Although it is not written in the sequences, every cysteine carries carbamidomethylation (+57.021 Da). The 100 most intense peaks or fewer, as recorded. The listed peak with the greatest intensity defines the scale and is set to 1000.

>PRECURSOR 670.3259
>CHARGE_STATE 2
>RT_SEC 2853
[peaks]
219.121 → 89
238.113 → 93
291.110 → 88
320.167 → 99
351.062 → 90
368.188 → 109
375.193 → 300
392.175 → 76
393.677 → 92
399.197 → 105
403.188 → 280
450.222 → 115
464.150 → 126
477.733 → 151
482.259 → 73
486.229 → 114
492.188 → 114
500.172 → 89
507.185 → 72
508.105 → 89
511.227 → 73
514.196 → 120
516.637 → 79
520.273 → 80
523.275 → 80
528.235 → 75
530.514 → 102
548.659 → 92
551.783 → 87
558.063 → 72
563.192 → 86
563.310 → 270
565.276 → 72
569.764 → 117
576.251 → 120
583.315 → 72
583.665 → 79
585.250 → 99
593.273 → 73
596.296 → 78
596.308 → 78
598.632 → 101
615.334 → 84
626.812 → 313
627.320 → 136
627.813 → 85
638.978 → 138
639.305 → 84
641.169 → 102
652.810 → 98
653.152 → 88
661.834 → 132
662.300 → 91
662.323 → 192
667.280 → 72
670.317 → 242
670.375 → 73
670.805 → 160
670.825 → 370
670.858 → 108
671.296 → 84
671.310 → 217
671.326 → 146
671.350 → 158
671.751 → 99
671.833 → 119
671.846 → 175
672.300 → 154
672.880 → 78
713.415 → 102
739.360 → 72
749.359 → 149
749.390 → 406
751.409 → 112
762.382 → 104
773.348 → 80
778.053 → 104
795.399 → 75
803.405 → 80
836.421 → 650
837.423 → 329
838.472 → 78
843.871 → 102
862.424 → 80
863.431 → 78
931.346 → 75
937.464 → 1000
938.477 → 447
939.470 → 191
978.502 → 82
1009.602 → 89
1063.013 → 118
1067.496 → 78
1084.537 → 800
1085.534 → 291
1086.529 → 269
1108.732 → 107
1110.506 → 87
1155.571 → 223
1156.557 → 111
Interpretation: SPAFTSWLSTSR (99%)
PTMs: none
Monoisotopic mass: 1338.6568 Da
Intensity explained: 37%
Bond coverage: 8 of 11
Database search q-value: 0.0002
Stretches of unproven order: S9-R12
Annotation:
* 450.222 = y4
* 563.310 = y5
* 749.390 = y6
* 375.193 = y6++
* 836.421 = y7
* 937.464 = y8
* 1084.537 = y9
* 1155.571 = y10
* 626.812 = y11++
* 403.188 = b4
* 1067.496 = y9-NH3
* 238.113 = b3-H2O
* 486.229 = b5-H2O
* 837.423 = y7 isotope
* 1085.534 = y9 isotope
* 1086.529 = y9 2nd isotope

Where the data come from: Conditions of this sample: organism: Macaca fascicularis; material: sperm. Digestion enzyme: trypsin. The instrument in this experiment was timsTOF Pro.